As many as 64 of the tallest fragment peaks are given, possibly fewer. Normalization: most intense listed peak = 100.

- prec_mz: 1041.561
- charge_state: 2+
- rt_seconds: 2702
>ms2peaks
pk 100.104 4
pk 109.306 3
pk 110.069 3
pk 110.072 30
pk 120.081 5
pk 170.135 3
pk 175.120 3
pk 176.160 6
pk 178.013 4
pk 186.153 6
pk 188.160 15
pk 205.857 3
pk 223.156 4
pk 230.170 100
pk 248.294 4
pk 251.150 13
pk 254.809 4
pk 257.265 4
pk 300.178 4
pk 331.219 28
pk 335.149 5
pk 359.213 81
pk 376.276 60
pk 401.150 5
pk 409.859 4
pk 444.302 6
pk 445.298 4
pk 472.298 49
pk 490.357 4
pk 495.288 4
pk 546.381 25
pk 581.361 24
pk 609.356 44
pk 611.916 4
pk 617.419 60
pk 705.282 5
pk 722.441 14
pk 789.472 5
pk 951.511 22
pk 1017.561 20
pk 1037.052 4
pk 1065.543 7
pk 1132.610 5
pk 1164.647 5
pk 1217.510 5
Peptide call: (tmt)-ELHLNDNPMGDAGLK(tmt) (very strong, 99%)
Modified residues: a TMT 6/10/11-plex tag on the N-terminus and a TMT 6/10/11-plex tag on K15
Formula: C84[13C]8H150N22[15N]2O28S
Calculated monoisotopic mass: 2081.0981 Da
Matched intensity: 82%
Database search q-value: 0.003
Source protein: Ribonuclease inhibitor (Rnh1, Q91VI7)
Organism: Mus musculus
Peaks accounted for:
ion	m/z
H immonium	110.072
int. LH-CO	223.156
intact tag	230.170
int. LH	251.150
a1	331.219
b1	359.213
y1	376.276
int. PMGD	401.150
a2	444.302
b2	472.298
y3	546.381
a3	581.361
b3	609.356
y4	617.419
b4	722.441
y6	789.472
b6	951.511
y8	1017.561

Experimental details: The sample material stems from Mus musculus. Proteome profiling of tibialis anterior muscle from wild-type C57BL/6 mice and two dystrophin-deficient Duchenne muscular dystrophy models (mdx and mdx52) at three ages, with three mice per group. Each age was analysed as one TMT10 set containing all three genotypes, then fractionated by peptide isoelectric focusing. Sample conditions: strain: C57BL/6 background; material: tibialis anterior muscle; health: mixed: healthy and Duchenne muscular dystrophy models; multiplexed genotypes: wild type, mdx, mdx52 (3 mice each); fraction: IEF fraction 41. Protein digestion was performed with trypsin. How were the spectra acquired? On Q Exactive, using HCD.